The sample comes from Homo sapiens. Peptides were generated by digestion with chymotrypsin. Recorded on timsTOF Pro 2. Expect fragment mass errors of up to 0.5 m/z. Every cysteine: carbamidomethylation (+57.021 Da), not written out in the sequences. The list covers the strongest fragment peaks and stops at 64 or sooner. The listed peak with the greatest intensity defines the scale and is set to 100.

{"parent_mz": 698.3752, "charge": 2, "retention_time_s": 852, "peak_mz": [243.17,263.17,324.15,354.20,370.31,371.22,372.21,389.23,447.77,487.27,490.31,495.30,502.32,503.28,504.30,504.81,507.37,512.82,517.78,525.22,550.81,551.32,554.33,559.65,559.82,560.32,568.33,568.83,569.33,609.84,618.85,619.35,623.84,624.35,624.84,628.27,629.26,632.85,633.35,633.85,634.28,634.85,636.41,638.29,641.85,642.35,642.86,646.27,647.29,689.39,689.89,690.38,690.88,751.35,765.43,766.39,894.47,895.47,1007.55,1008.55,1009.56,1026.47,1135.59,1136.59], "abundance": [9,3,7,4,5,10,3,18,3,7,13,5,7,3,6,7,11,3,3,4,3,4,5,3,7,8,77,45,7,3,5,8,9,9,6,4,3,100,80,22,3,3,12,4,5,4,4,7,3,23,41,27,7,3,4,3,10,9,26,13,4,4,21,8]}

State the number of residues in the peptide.
The peptide has 11 residues.

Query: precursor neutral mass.
Take the m/z, subtract 1.00728, multiply what remains by 2, and you get 1394.736 Da.

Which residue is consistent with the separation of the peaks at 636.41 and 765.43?
Gap of 129.02 observed, consistent with residue mass 129.04 for glutamate (E).

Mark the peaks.
y2-H2O = 243.17 | b3 = 370.31 | y3-H2O = 371.22 | y3 = 389.23 | b4-NH3 = 490.31 | y4 = 502.32 | b4 = 507.37 | b9 2+ = 568.33 | b5-NH3 = 619.35 | b10 2+ = 632.85 | b5 = 636.41 | p-H2O 2+ = 689.39 | b6 = 765.43 | b7 = 894.47 | b8 = 1007.55 | b8 iso1 = 1008.55 | y8 = 1026.47 | b9 = 1135.59 | b9 iso1 = 1136.59

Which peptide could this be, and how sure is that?
KKLHEEEIQEL
Conf.: 0.99